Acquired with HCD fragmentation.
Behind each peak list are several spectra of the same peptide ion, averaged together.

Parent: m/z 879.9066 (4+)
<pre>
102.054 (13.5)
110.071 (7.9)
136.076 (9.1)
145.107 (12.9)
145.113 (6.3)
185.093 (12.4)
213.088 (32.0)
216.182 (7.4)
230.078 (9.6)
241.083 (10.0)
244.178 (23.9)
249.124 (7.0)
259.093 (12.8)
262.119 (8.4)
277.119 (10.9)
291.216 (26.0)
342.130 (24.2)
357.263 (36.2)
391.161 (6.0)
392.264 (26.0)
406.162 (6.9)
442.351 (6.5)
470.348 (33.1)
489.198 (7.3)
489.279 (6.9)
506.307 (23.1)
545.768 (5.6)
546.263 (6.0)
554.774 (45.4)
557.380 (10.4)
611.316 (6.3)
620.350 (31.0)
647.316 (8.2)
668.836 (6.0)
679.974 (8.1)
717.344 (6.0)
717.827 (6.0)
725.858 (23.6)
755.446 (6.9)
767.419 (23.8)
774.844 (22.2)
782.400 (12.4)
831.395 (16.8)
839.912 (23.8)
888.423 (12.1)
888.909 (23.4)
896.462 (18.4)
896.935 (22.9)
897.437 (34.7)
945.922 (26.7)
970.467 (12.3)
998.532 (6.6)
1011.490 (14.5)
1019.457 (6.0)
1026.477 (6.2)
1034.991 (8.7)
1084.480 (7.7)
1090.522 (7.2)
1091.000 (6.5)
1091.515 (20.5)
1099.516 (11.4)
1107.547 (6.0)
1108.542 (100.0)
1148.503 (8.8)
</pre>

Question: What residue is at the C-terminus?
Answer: Residue: lysine (K).

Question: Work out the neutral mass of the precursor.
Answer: Take the m/z, subtract 1.00728, multiply what remains by 4, and you get 3515.597 Da.

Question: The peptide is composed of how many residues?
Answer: A total of 27 residues.

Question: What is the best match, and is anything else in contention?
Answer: {"(itraq4)-VILSES(ph)NEHSNNLDNFEEIPDEFNNTK(itraq4)": "85%", "(itraq4)-VILS(ph)ESNEHSNNLDNFEEIPDEFNNTK(itraq4)": "10%", "(itraq4)-VILSESNEHS(ph)NNLDNFEEIPDEFNNTK(itraq4)": "5%"}
The doubt is over which residue is modified.

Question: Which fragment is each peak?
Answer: {"imm E": 102.054, "imm H": 110.071, "cleaved tag": 145.107, "int PD-CO": 185.093, "int PD": 213.088, "a1": 216.182, "int DN": 230.078, "int EE-H2O": 241.083, "b1": 244.178, "int FE-CO": 249.124, "int EE": 259.093, "int NF": 262.119, "int FE": 277.119, "y1": 291.216, "int PDE": 342.130, "b2": 357.263, "int NFE": 391.161, "y2": 392.264, "int FEE": 406.162, "a3": 442.351, "b3": 470.348, "int PDEF": 489.198, "y3-NH3": 489.279, "y3": 506.307, "y8-H2O++": 545.768, "y8-NH3++": 546.263, "y8++": 554.774, "b4": 557.380, "y9++": 611.316, "y4": 620.350, "b11-H3PO4++": 668.836, "b11++": 717.827, "b12-H3PO4++": 725.858, "b6-H3PO4": 755.446, "y5": 767.419, "b12++": 774.844, "b13-H3PO4++": 782.400, "b13++": 831.395, "b14-H3PO4++": 839.912, "b14++": 888.909, "y6": 896.462, "b15-H3PO4++": 896.935, "b15-H3PO4++ M+1": 897.437, "b15++": 945.922, "b16-H3PO4++": 970.467, "b8-H3PO4": 998.532, "y7": 1011.490, "b16++": 1019.457, "b17-H3PO4++": 1034.991, "y8-H2O": 1090.522, "y8-NH3": 1091.515, "b18-H3PO4++": 1099.516, "y8": 1108.542, "b18++": 1148.503}

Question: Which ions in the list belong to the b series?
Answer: b1, b2, b3, b4, b11, b12, b13, b14, b15, b16 and b18.

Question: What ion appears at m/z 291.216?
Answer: Peak m/z 291.216 -> y1: the last residue (K), charge 1+.

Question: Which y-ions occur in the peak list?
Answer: y1, y2, y3, y4, y5, y6, y7, y8 and y9.